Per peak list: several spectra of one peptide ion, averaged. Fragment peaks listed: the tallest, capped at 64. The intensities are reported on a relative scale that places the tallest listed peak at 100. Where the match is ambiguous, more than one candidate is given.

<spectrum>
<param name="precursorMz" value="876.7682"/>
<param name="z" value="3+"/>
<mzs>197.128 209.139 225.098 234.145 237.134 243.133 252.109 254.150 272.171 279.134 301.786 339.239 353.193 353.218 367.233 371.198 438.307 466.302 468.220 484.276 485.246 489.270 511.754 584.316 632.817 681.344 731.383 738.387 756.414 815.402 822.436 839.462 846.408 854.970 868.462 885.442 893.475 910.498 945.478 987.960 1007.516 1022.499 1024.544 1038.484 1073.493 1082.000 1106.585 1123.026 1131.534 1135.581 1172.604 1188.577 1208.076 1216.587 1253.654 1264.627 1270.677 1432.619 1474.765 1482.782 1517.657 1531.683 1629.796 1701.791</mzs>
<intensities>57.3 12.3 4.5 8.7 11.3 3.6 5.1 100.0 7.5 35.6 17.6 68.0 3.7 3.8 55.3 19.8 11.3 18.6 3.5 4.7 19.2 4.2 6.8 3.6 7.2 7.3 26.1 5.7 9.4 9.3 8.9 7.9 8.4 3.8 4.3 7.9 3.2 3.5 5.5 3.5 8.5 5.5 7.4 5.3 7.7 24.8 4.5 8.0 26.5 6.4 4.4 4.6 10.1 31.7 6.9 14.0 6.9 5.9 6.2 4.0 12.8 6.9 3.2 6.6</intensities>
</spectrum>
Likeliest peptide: PVGIVSTTEDGERDNIVDFVNHSK
Confidence in the match: secure
Calculated mass: 2627.2827 Da
From protein: Dual-specificity RNA pseudouridine synthase RluF (rluF, P32684)
Organism: Escherichia coli
Residues the ladder does not order: P1-V2, T8-D10, G11-D14, N15-I16, N21-H22, S23-K24
Peak identities: 197.128 b2 | 225.098 internal-HS | 234.145 y2 | 252.109 internal-NH | 254.150 b3 | 339.239 a4 | 353.193 y3-H2O | 367.233 b4 | 438.307 a5 | 466.302 b5 | 468.220 y4-NH3 | 485.246 y4 | 584.316 y5 | 731.383 y6 | 815.402 y14 2+ | 846.408 y7 | 945.478 y8 | 987.960 y17 2+ | 1038.484 y18 2+ | 1073.493 y19-NH3 2+ | 1082.000 y19 2+ | 1123.026 y20-NH3 2+ | 1131.534 y20 2+ | 1172.604 y10 | 1208.076 y22-NH3 2+ | 1216.587 y22 2+ | 1629.796 y14

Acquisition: The sample is from Escherichia coli. Fragmentation by HCD.